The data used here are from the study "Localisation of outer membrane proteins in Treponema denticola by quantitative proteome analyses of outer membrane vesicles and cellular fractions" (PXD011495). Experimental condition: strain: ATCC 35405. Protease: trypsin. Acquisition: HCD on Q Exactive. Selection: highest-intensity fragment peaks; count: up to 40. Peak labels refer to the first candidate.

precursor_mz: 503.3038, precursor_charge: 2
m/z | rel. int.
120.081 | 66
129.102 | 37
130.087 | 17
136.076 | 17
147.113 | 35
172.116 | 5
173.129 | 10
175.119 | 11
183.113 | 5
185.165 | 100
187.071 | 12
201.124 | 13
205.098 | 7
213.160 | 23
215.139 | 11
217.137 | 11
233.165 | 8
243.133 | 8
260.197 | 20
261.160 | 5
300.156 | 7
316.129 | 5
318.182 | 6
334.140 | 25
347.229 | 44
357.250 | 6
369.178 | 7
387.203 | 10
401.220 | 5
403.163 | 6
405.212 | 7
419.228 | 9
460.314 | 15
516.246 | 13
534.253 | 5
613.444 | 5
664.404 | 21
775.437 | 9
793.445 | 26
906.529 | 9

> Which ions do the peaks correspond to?
  120.081 immonium F
  129.102 y1-H2O
  130.087 y1-NH3
  147.113 y1
  173.129 internal IS-CO
  183.113 internal IS-H2O
  185.165 a2
  187.071 internal EG
  201.124 internal IS
  205.098 internal GF
  213.160 b2
  215.139 internal LE-CO
  233.165 internal FI-CO
  243.133 internal LE
  260.197 y2
  261.160 internal FI
  300.156 internal LEG
  316.129 internal EGF-H2O
  318.182 internal GFI
  334.140 internal EGF
  347.229 y3
  405.212 internal GFIS
  460.314 y4
  664.404 y6
  775.437 y7-H2O
  793.445 y7
  906.529 y8

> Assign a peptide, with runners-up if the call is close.
VLEGFISLK, near certain

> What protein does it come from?
Magnesium transporter MgtE (mgtE, Q73J58), residues 178 to 186.

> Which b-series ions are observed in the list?
b2.